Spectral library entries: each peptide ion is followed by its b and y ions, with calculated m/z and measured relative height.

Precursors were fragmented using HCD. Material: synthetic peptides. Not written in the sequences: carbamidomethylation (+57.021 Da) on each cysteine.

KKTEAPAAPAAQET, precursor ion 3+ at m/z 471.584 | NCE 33
```
120.0655 ... 999 y1
129.1022 ... 78 b2 2+
249.1081 ... 108 y2
257.1972 ... 46 b2
279.6659 ... 20 b5 2+
328.1923 ... 125 b6 2+
358.2449 ... 10 b3
363.7109 ... 223 b7 2+
377.1667 ... 19 y3
399.2294 ... 392 b8 2+
447.7558 ... 395 b9 2+
483.2744 ... 721 b10 2+
487.2875 ... 26 b4
518.7929 ... 347 b11 2+
558.3246 ... 213 b5
582.8222 ... 148 b12 2+
616.2937 ... 60 y6
647.3435 ... 38 b13 2+
655.3774 ... 32 b6
726.4145 ... 148 b7
797.4516 ... 450 b8
894.5043 ... 9 b9
965.5414 ... 56 b10
1036.5786 ... 76 b11
1164.6372 ... 6 b12
```

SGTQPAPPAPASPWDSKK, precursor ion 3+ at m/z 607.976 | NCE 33
```
145.0608 ... 5 b2
147.1128 ... 100 y1
275.2078 ... 14 y2
362.2398 ... 71 y3
374.1670 ... 21 b4
380.7030 ... 52 y6 2+
424.2191 ... 32 y7 2+
471.2198 ... 8 b5
477.2667 ... 28 y4
508.2640 ... 165 y9 2+
542.2569 ... 52 b6
592.3090 ... 51 y11 2+
639.3097 ... 58 b7
640.8353 ... 999 y12 2+
663.3461 ... 38 y5
676.3539 ... 25 y13 2+
724.8802 ... 34 y14 2+
736.3624 ... 19 b8
760.3988 ... 146 y6
807.3995 ... 41 b9
838.4073 ... 15 b17 2+
847.4308 ... 84 y7
918.4680 ... 41 y8
1015.5208 ... 187 y9
1086.5579 ... 28 y10
1183.6106 ... 95 y11
1280.6633 ... 78 y12
```

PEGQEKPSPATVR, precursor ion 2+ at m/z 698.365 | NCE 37
```
175.1190 ... 117 y1
227.1026 ... 182 b2
274.1874 ... 15 y2
284.1241 ... 112 b3
375.2350 ... 19 y3
412.1827 ... 99 b4
428.2560 ... 24 y8 2+
541.2253 ... 77 b5
543.3250 ... 68 y5
585.3173 ... 67 y11 2+
630.3569 ... 37 y6
649.8386 ... 48 y12 2+
669.3203 ... 64 b6
727.4097 ... 999 y7
855.5047 ... 212 y8
984.5472 ... 139 y9
1021.4949 ... 17 b10
1112.6058 ... 28 y10
1169.6273 ... 90 y11
1298.6699 ... 37 y12
```

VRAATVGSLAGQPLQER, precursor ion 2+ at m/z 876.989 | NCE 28
```
175.1190 ... 999 y1
256.1768 ... 250 b2
304.1616 ... 115 y2
327.2139 ... 124 b3
432.2201 ... 68 y3
499.2987 ... 117 b5
556.3146 ... 94 b12 2+
604.8409 ... 77 b13 2+
642.3569 ... 542 y5
725.4122 ... 89 b15 2+
770.4155 ... 91 y6
827.4370 ... 427 y7
827.4552 ... 427 y16 2+
898.4741 ... 423 y8
926.5418 ... 256 b10
983.5632 ... 165 b11
1011.5582 ... 121 y9
1098.5902 ... 191 y10
1111.6218 ... 867 b12
1155.6117 ... 563 y11
1254.6801 ... 208 y12
1321.7587 ... 166 b14
1355.7278 ... 150 y13
1426.7649 ... 111 y14
1449.8173 ... 105 b15
1497.8020 ... 345 y15
1578.8599 ... 422 b16
```